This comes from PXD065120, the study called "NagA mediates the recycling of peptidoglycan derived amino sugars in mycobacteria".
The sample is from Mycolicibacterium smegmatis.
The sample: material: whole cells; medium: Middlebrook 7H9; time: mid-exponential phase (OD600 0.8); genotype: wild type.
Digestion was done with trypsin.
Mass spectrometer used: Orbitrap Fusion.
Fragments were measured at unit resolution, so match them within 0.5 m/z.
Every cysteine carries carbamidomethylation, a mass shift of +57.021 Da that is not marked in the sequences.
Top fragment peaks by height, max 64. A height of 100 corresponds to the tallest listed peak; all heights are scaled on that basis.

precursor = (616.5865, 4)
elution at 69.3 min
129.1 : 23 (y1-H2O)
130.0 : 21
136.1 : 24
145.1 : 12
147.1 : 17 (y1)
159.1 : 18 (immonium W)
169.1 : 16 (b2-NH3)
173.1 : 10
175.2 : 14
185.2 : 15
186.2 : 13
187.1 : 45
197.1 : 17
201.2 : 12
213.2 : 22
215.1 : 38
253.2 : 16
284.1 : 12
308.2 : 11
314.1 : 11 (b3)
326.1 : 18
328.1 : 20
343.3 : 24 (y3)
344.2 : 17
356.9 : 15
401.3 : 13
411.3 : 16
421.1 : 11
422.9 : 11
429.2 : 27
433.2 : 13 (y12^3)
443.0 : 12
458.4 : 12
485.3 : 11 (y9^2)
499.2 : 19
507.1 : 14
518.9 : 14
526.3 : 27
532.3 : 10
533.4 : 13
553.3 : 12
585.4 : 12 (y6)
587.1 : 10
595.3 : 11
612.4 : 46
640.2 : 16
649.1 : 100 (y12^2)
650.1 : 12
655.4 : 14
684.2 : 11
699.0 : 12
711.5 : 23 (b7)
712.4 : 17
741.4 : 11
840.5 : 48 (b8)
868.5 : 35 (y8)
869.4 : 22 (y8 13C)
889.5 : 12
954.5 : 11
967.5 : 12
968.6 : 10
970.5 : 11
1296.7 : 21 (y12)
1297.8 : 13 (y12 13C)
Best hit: KGQANLVEITLPDDTPWGGKPVK
Assignment confidence: 99%
Formula: C111H179N29O34; Mass error: -0.0 ppm; Matched intensity: 34%; Bonds covered: 9 of 22; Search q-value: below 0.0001; Neutral mass: 2462.317 Da; Order taken from the database: K1-Q3, A4-V7, I9-L11, P12-D14, P16-W17, G18-K20, P21-V22